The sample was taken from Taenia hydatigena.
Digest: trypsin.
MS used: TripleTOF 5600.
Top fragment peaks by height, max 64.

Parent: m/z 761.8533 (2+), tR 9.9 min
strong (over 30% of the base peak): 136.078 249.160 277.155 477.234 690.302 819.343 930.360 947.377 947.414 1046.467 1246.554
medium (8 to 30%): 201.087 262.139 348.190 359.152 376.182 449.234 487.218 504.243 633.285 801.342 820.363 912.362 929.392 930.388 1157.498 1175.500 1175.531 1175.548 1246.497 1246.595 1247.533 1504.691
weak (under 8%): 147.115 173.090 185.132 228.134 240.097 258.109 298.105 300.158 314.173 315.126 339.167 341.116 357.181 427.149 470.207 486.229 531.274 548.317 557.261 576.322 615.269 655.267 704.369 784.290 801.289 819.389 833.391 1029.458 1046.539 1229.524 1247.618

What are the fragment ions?
136.078 -> immonium Y; 147.115 -> y1; 173.090 -> internal-AE-CO; 201.087 -> internal-AE; 228.134 -> internal-VQ; 240.097 -> internal-QE-H2O; 249.160 -> a2; 258.109 -> internal-QE; 262.139 -> y2; 277.155 -> b2; 314.173 -> internal-LAE; 348.190 -> b3; 359.152 -> y3-NH3; 376.182 -> y3; 477.234 -> b4; 486.229 -> y4-H2O; 487.218 -> y4-NH3; 504.243 -> y4; 615.269 -> y5-H2O; 633.285 -> y5; 690.302 -> y6; 704.369 -> b6; 801.342 -> y7-H2O; 819.343 -> y7; 833.391 -> b7; 929.392 -> y8-H2O; 930.388 -> y8-NH3; 947.414 -> y8; 1029.458 -> y9-NH3; 1046.467 -> y9; 1157.498 -> y10-H2O; 1175.531 -> y10; 1229.524 -> y11-NH3; 1246.554 -> y11

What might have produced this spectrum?
1. YLAEVQEGEQNDK | 99%